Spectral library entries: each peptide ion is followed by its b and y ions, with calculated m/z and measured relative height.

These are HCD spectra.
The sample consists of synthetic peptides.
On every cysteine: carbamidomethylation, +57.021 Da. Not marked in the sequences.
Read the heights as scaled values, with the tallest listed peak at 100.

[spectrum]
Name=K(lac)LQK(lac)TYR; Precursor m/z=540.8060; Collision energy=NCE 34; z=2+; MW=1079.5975
# MZ	int	annotation
175.1190	21	y1
314.2074	13	b2
338.1823	10	y2
384.2060	2	y5++
439.2299	17	y3
440.7480	1	y6++
442.2660	9	b3
639.3461	27	y4
642.3821	2	b4
767.4046	100	y5
880.4887	38	y6

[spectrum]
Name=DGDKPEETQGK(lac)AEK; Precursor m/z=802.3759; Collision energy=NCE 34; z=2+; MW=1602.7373
# MZ	int	annotation
147.1128	8	y1
276.1554	5	y2
288.0826	5	b3
347.1925	10	y3
547.3086	8	y4
604.3301	9	y5
658.8383	11	y11++
833.4363	16	y7
962.4789	9	y8
1091.5215	10	y9
1188.5742	100	y10

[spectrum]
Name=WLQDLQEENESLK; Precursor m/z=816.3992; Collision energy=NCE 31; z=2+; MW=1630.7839
# MZ	int	annotation
147.1128	58	y1
260.1969	50	y2
300.1707	99	b2
347.2289	41	y3
428.2292	46	b3
476.2715	24	y4
488.7327	1	y8++
543.2562	37	b4
545.2748	9	y9++
590.3144	38	y5
656.3402	20	b5
666.8175	6	y11++
719.3570	52	y6
723.3596	4	y12++
784.3988	5	b6
848.3996	100	y7
913.4414	2	b7
976.4582	90	y8
1042.4840	5	b8
1089.5422	58	y9
1204.5692	93	y10
1332.6278	67	y11
1445.7118	16	y12

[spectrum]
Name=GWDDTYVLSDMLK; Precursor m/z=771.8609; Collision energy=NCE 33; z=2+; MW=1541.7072
# MZ	int	annotation
147.1128	24	y1
244.1080	100	b2
260.1969	24	y2
359.1350	18	b3
391.2374	31	y3
474.1619	8	b4
506.2643	23	y4
575.2096	10	b5
593.2963	71	y5
706.3804	84	y6
805.4488	71	y7
968.5121	58	y8
1069.5598	32	y9
1184.5868	33	y10
1299.6136	61	y11

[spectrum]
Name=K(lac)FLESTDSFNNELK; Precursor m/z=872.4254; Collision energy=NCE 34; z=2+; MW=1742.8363
# MZ	int	annotation
147.1128	47	y1
260.1969	29	y2
348.1918	100	b2
389.2395	10	y3
461.2758	75	b3
503.2824	19	y4
617.3253	15	y5
851.4258	43	y7
966.4527	12	y8
1067.5004	14	y9
1154.5323	31	y10
1283.5750	24	y11
1396.6591	18	y12
1484.6539	11	b12

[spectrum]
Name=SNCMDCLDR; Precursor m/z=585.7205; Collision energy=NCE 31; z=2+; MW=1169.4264
# MZ	int	annotation
175.1190	67	y1
202.0822	51	b2
282.1339	5	y4++
290.1459	21	y2
362.1129	24	b3
403.2299	21	y3
485.1830	26	y7++
493.1534	1	b4
563.2606	53	y4
608.1803	1	b5
678.2875	100	y5
809.3281	71	y6
969.3587	87	y7
1083.4016	1	y8

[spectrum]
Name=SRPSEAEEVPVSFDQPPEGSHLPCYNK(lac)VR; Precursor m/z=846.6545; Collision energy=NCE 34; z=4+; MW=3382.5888
# MZ	int	annotation
175.1190	7	y1
244.1404	4	b2
274.1874	1	y2
314.6561	2	b6++
379.1774	4	b7++
443.6987	10	b8++
474.3035	1	y3
493.2329	5	b9++
541.7593	3	b10++
557.2678	6	b5
588.3464	4	y4
628.3049	9	b6
701.8484	1	y11++
751.4097	5	y5
757.3475	21	b7
800.3865	1	y20+++
878.4027	7	b24+++
886.3901	100	b8
911.4404	6	y6
985.4585	78	b9
991.4605	3	b18++
1181.5797	9	b11
1268.6117	5	b12
1402.6896	3	y11
1415.6802	1	b13
1522.2087	1	y26++
1530.7070	5	b14
1658.7656	3	b15

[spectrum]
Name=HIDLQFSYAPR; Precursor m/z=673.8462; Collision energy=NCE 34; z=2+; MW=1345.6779
# MZ	int	annotation
175.1190	23	y1
251.1503	30	b2
272.1717	7	y2
343.2088	4	y3
366.1772	13	b3
479.2613	4	b4
506.2722	3	y4
593.3042	5	y5
607.3198	3	b5
740.3726	16	y6
868.4312	17	y7
981.5153	26	y8
1096.5422	100	y9
1209.6262	34	y10

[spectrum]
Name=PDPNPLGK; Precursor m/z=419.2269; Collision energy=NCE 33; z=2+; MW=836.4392
# MZ	int	annotation
147.1128	17	y1
204.1343	1	y2
207.6392	1	y4++
213.0870	10	b2
310.1397	5	b3
317.2183	5	y3
414.2711	100	y4

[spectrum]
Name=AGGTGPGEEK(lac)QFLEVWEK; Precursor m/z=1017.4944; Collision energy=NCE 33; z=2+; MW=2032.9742
# MZ	int	annotation
129.0659	5	b2
147.1128	26	y1
186.0873	9	b3
276.1554	40	y2
287.1350	5	b4
344.1565	7	b5
462.2347	100	y3
498.2307	2	b7
542.7489	2	b11++
561.3031	56	y4
616.2831	2	b12++
627.2733	5	b8
690.3457	37	y5
756.3159	3	b9
803.4298	29	y6
845.9198	39	y13++
874.4305	19	y14++
944.4416	3	b17++
950.4982	39	y7
956.4319	5	b10
1078.5568	29	y8
1084.4906	4	b11
1231.5590	3	b12
1278.6729	26	y9
1344.6431	2	b13
1407.7155	24	y10
1473.6857	4	b14
1536.7581	9	y11
1572.7540	3	b15
1593.7795	12	y12
1690.8323	10	y13
1747.8538	5	y14

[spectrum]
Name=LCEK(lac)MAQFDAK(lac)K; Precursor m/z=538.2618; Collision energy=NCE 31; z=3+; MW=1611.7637
# MZ	int	annotation
147.1128	29	y1
209.6366	1	y3++
267.1501	2	y4++
340.6843	1	y5++
347.2289	40	y2
367.6642	11	b5++
403.1646	9	b3
404.7136	3	y6++
418.2660	43	y3
533.2930	72	y4
603.2807	1	b4
633.7783	7	b10++
680.3614	100	y5
808.4199	28	y6
879.4570	18	y7
933.4169	3	b7
1010.4976	1	y8
1339.6562	2	y10

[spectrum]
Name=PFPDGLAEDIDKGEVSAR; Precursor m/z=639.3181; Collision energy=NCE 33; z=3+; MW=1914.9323
# MZ	int	annotation
175.1190	9	y1
245.1284	31	b2
246.1561	2	y2
333.1881	8	y3
373.7114	6	y7++
431.2249	3	y8++
432.2565	12	y4
457.2082	1	b4
487.7669	3	y9++
545.2804	5	y10++
561.2991	6	y5
609.8017	6	y11++
618.3206	38	y6
627.3137	1	b6
645.3203	20	y12++
698.3508	1	b7
701.8622	5	y13++
730.3730	40	y14++
746.4155	29	y7
787.8865	28	y15++
827.3934	12	b8
836.4128	100	y16++
861.4424	31	y8
909.9471	6	y17++
942.4203	1	b9
974.5266	20	y9
1055.5044	1	b10
1089.5535	27	y10
1218.5961	25	y11
1289.6332	30	y12
1402.7173	2	y13
1459.7388	4	y14
1574.7656	3	y15